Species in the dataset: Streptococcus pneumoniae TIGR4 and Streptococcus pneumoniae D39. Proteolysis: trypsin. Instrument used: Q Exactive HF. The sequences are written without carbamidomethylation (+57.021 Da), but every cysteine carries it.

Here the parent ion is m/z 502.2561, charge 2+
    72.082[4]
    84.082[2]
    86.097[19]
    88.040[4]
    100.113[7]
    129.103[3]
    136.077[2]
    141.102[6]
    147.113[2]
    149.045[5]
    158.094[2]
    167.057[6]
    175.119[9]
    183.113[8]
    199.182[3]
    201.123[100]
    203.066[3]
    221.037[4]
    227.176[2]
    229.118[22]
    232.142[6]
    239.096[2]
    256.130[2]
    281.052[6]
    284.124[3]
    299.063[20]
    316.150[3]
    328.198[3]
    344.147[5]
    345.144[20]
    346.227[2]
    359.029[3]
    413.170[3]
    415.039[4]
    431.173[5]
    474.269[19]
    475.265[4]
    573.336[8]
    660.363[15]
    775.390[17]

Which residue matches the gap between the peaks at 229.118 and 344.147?
The separation is 115.029, consistent with aspartate (D) at residue mass 115.027.

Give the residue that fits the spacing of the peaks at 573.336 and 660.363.
The gap is 87.027, which matches serine (S), residue mass 87.032.

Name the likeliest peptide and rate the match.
{"DLDSVELGR": "99%"}

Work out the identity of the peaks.
201.123	a2
229.118	b2
86.097	imm(L/I)
474.269	y4
775.390	y7
660.363	y6
175.119	y1
573.336	y5
232.142	y2
431.173	b4
344.147	b3
72.082	imm(V)
88.040	a1
203.066	internal DS
328.198	y3-NH3
316.150	a3
413.170	b4-H2O
158.094	y1-NH3

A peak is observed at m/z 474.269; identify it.
The peak at m/z 474.269 is the ion y4, which here means the last 4 residues (ELGR), charge 1+.